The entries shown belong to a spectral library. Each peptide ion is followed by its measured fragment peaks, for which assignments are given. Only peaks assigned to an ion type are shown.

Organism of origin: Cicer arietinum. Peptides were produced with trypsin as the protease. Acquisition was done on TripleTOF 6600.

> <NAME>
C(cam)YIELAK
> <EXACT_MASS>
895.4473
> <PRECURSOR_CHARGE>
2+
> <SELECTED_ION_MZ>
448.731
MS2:
130.084 -> I=11 (y(1)-17); 133.045 -> I=18 (a(1)); 136.076 -> I=9 (imm(Y)); 147.112 -> I=22 (y(1)); 200.137 -> I=9 (y(2)-18); 218.147 -> I=21 (y(2)); 243.135 -> I=27 (int. IE); 296.105 -> I=62 (a(2))
324.100 -> I=27 (b(2)); 331.233 -> I=16 (y(3)); 437.186 -> I=12 (b(3)); 439.728 -> I=20 (precursor-18^2+); 440.220 -> I=9 (precursor-17^2+); 442.263 -> I=11 (y(4)-18); 460.271 -> I=38 (y(4)); 519.282 -> I=7 (int. YIEL)
566.226 -> I=9 (b(4)); 573.362 -> I=100 (y(5)); 661.306 -> I=6 (b(5)-18); 679.309 -> I=7 (b(5)); 736.423 -> I=42 (y(6))
Posterior probability: 0.99

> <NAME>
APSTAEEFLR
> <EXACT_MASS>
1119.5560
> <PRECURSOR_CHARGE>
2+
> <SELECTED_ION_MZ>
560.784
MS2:
141.102 -> I=66 (a(2)); 169.098 -> I=17 (b(2)); 357.178 -> I=17 (b(4)); 435.274 -> I=17 (y(3)); 551.771 -> I=17 (precursor-18^2+); 564.308 -> I=17 (y(4)); 693.365 -> I=33 (y(5)); 764.394 -> I=100 (y(6))
865.437 -> I=58 (y(7)); 934.448 -> I=33 (y(8)-18); 952.461 -> I=42 (y(8)); 1049.527 -> I=51 (y(9))
Posterior probability: 0.99

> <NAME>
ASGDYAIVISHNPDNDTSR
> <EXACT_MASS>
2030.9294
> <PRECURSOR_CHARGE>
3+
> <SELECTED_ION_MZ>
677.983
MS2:
131.079 -> I=33 (a(2)); 136.079 -> I=33 (imm(Y)); 159.075 -> I=33 (b(2)); 331.130 -> I=50 (b(4)); 363.198 -> I=33 (y(3)); 407.159 -> I=50 (int. GDYA); 494.191 -> I=50 (b(5)); 528.228 -> I=33 (y(9)^2+)
734.366 -> I=67 (y(13)^2+); 804.336 -> I=100 (y(7)); 918.388 -> I=67 (y(8)); 1055.440 -> I=50 (y(9)); 1354.644 -> I=14 (y(12)); 1538.757 -> I=33 (y(14)); 1701.815 -> I=50 (y(15)); 1873.865 -> I=83 (y(17))
Posterior probability: 0.99